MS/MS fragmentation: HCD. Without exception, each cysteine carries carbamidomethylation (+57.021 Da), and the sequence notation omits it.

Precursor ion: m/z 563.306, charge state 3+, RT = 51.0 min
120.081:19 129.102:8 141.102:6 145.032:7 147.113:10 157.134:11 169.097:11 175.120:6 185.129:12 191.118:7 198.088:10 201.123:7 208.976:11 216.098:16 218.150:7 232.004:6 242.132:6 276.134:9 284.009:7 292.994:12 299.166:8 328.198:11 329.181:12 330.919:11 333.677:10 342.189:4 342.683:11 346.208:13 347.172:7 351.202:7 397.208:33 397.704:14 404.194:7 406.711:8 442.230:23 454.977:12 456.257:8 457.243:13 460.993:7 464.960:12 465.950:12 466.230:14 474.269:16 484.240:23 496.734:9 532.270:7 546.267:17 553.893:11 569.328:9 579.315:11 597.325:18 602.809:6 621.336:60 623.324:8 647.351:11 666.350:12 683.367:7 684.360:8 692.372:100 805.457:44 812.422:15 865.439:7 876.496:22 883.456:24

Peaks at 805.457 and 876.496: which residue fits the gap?
Measured gap 71.039 versus residue mass 71.037: a match to alanine (A).

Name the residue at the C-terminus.
K, that is, lysine.

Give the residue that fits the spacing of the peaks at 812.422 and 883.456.
A residue mass of 71.037, that of alanine (A), matches the observed gap of 71.034.

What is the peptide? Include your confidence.
#1 PALDSLSQAIAFQQAK (99%)

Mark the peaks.
y6 = 692.37 | y5 = 621.34 | y7 = 805.46 | b4 = 397.21 | b9 = 883.46 | b5 = 484.24 | y8 = 876.50 | imm F = 120.08 | b6 = 597.33 | y4 = 474.27 | internal SQ = 216.10 | b8 = 812.42 | b5-H2O = 466.23 | y3 = 346.21 | y4-NH3 = 457.24 | y3-NH3 = 329.18 | b7-H2O = 666.35 | internal AL = 185.13 | internal AL-CO = 157.13 | b6-H2O = 579.32 | y3-H2O = 328.20 | b2 = 169.10 | y1 = 147.11 | internal SQ-H2O = 198.09 | a6 = 569.33 | internal FQ = 276.13 | b7 = 684.36 | y4-H2O = 456.26 | y1-H2O = 129.10 | b9-H2O = 865.44 | internal AFQ = 347.17 | internal FQQ = 404.19 | y2 = 218.15 | y2-NH3 = 201.12 | a2 = 141.10

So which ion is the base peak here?
The ion y6 gives the peak at m/z 692.372; it corresponds to the last 6 residues (AFQQAK), charge 1+.

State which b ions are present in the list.
b2, b4, b5, b6, b7, b8 and b9.